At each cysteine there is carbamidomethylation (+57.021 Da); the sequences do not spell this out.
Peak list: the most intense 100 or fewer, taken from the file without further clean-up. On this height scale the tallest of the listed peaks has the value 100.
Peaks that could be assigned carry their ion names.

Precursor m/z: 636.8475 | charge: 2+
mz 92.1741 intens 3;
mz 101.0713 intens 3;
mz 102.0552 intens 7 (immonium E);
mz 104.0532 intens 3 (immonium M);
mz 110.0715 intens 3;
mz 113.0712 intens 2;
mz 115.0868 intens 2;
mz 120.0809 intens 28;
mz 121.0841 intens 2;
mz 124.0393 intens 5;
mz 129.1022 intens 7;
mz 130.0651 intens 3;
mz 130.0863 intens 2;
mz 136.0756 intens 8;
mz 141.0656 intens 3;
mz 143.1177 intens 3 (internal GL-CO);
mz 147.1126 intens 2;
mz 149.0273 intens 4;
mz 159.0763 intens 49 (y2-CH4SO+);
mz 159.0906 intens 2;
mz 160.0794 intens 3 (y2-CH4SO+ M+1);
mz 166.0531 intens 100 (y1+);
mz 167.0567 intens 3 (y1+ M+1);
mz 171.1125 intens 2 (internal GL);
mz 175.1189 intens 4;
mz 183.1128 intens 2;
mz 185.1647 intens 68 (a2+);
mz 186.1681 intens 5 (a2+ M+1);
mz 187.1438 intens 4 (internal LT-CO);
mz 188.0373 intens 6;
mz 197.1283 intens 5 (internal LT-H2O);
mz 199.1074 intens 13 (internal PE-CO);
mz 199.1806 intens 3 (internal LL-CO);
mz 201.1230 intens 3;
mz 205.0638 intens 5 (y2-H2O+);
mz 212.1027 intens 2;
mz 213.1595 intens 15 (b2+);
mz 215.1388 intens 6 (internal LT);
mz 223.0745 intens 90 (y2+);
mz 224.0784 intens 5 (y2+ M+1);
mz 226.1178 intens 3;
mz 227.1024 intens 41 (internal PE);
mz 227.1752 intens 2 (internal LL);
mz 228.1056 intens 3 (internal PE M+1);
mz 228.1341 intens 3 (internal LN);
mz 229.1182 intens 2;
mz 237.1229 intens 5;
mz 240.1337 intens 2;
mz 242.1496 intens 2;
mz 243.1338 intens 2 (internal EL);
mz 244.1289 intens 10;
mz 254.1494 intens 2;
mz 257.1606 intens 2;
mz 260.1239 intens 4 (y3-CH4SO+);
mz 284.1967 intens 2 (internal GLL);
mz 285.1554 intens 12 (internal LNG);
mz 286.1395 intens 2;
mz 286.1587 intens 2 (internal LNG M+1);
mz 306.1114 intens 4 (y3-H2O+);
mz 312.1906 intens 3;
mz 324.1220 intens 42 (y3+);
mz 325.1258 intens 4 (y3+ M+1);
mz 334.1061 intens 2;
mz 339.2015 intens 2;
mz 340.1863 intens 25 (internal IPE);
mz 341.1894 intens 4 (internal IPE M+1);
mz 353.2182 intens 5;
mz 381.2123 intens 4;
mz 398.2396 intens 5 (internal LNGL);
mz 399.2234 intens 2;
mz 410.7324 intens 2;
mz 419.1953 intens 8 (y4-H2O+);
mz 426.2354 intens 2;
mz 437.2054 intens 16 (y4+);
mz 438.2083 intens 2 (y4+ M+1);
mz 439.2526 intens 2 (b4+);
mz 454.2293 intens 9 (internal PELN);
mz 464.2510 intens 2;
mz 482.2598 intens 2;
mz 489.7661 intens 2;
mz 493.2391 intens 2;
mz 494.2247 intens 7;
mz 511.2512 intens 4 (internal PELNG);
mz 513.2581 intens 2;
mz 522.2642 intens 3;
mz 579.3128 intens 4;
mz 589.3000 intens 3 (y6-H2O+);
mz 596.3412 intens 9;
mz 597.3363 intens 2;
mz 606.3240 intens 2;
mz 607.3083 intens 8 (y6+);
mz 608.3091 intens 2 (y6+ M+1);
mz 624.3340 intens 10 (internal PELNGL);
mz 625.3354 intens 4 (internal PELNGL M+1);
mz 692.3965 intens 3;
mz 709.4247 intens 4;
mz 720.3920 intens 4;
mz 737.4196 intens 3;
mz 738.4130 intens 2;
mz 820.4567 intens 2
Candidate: VIPELNGLLTGM[Oxidation] (prob. 0.99)
Molecular formula: C56H97N13O18S; Mass error: +0.7 ppm; From protein: Glyceraldehyde-3-phosphate dehydrogenase (gap, B6ENP0); Neutral mass: 1271.680 Da; Cleavage: one end was not made by the enzyme; Order not shown by the fragments: V1-I2, P3-E4, L5-N6, G7-L8

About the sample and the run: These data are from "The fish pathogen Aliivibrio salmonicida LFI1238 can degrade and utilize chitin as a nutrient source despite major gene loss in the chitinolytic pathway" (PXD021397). The sample was sourced from Aliivibrio salmonicida LFI1238. Recorded for this sample: strain: LFI1238; medium: minimal medium with 1% beta-chitin as sole carbon source; time: mid-exponential phase. Enzyme used for proteolysis: trypsin. Spectra were acquired by HCD fragmentation; the instrument was Q Exactive.